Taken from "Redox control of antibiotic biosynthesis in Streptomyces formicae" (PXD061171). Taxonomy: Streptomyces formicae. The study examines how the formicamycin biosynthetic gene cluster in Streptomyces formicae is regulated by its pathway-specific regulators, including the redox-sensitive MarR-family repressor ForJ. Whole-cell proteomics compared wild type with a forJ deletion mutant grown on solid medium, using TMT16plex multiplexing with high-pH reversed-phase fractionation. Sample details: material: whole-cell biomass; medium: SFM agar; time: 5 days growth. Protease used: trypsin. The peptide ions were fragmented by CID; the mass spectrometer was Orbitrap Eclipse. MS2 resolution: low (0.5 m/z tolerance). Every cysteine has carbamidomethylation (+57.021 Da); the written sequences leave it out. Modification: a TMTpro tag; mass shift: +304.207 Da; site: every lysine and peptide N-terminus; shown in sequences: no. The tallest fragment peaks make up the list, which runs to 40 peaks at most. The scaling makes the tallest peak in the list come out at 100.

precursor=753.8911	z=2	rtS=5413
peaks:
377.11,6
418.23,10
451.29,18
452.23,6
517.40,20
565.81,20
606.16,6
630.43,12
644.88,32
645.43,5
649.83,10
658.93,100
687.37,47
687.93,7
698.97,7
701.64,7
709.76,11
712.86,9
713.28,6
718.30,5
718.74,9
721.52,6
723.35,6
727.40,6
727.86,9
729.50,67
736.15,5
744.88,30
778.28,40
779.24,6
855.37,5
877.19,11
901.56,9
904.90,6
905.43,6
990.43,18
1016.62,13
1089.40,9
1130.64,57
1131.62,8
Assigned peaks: 377.11 [y3]; 606.16 [y6]; 778.28 [y8]; 877.19 [y9]; 990.43 [y10]; 1089.40 [y11]; 418.23 [b1]; 517.40 [b2]; 630.43 [b3]; 729.50 [b4]; 901.56 [b6]; 1016.62 [b7]; 1130.64 [b9]; 701.64 [a4]; 744.88 [parent-H2O²⁺]; 779.24 [y8 13C]; 1131.62 [b9 13C]
Plausible peptides:
  IVLVGDDGGWGD | 99%
Mods: only the fixed ones | Chemical formula: C61[13C]7H104N14[15N]2O22 | Backbone bonds with an ion: 7 of 11 | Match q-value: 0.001 | Species: Streptomyces formicae | Observed mass: 1505.768 Da | Cleavage: one end was not made by the enzyme | Order not fixed by the main ion series: G5-D6, W10-D12